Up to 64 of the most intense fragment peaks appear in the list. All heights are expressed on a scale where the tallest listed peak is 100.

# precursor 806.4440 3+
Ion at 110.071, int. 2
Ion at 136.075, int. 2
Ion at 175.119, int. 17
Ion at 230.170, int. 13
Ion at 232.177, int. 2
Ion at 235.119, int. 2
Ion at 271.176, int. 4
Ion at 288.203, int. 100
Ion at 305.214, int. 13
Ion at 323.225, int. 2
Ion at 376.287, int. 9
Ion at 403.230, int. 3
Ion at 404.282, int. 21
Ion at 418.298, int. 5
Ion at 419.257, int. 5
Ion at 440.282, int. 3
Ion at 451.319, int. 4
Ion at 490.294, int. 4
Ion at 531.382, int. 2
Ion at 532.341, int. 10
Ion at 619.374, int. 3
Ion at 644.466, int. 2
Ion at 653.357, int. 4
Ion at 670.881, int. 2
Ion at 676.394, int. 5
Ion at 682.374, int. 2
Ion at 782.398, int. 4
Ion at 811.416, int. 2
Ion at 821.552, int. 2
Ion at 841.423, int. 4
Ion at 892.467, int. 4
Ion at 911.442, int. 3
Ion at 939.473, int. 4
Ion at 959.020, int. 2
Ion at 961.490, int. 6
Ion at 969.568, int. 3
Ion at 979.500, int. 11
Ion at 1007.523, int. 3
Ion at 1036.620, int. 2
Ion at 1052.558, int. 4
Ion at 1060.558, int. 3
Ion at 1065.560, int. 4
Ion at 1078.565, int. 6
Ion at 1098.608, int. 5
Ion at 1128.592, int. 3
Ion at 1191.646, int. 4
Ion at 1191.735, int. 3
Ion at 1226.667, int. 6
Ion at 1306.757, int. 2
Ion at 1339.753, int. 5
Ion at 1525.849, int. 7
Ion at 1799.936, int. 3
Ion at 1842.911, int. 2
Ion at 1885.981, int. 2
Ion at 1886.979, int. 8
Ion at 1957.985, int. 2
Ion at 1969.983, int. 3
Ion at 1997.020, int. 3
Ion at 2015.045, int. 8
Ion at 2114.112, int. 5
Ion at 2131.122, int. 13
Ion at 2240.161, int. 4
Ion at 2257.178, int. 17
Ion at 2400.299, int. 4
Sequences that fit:
- [+304.2071]-NAYEESLDQLETLK[+304.2071]R (0.90)
Molecular formula: C93[13C]14H175N23[15N]4O35
Monoisotopic mass: 2416.3095 Da
Error: +0.3 ppm
Cleavages seen: 10 of 14
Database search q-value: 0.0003
Observed mass: 2416.310 Da
Interpreted peaks:
175.119 y1
305.214 tag ion
532.341 y6++
419.257 b1
653.357 b3
782.398 b4
490.294 b2
1191.735 y7
911.442 b5
821.552 y4
1306.757 y8
136.075 immonium Y

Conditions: The sample under study is from Mus musculus. Recorded for this sample: strain: C57BL/6J; genotype: wild type; mixed in run: ages 6, 15, 24 and 30 months. Proteolytic enzyme: trypsin. Acquisition instrument: Orbitrap Fusion Lumos.